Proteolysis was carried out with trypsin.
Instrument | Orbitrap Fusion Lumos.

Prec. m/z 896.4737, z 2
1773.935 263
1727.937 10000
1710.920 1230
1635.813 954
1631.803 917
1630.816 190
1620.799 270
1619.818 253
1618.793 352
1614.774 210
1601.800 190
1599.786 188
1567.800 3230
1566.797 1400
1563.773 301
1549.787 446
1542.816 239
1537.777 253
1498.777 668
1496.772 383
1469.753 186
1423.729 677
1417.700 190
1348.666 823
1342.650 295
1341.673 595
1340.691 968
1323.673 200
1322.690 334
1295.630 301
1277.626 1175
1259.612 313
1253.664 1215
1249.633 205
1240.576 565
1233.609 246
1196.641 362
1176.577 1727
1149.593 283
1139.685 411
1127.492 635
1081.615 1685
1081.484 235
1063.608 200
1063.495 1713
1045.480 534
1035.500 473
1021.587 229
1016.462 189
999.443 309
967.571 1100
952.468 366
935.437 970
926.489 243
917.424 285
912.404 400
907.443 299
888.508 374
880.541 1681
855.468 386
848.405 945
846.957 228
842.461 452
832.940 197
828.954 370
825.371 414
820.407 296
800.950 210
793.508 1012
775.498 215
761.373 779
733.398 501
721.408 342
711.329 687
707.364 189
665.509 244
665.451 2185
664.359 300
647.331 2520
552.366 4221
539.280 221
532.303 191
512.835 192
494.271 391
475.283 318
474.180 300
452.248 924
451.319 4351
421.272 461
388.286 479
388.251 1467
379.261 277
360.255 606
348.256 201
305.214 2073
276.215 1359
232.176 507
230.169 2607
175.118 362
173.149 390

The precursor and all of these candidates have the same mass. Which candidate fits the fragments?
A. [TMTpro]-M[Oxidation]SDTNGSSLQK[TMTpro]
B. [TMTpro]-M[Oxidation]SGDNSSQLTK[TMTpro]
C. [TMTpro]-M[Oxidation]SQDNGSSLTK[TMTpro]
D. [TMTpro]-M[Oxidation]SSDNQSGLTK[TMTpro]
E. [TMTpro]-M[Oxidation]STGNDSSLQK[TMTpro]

[TMTpro]-M[Oxidation]SGDNSSQLTK[TMTpro], candidate B.

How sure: 0.99
Ions assigned:
305.214 → tag ion
451.319 → y1
452.248 → b1
475.283 → y6-H2O++
532.303 → y7-H2O++
539.280 → b2
552.366 → y2
647.331 → b4-CH4SO
665.451 → y3
711.329 → b4
761.373 → b5-CH4SO
775.498 → y4-H2O
793.508 → y4
825.371 → b5
848.405 → b6-CH4SO
880.541 → y5
912.404 → b6
935.437 → b7-CH4SO
967.571 → y6
999.443 → b7
1063.495 → b8-CH4SO
1063.608 → y7-H2O
1081.615 → y7
1127.492 → b8
1176.577 → b9-CH4SO
1196.641 → y8
1240.576 → b9
1253.664 → y9
1277.626 → b10-CH4SO
1322.690 → y10-H2O
1323.673 → y10-NH3
1340.691 → y10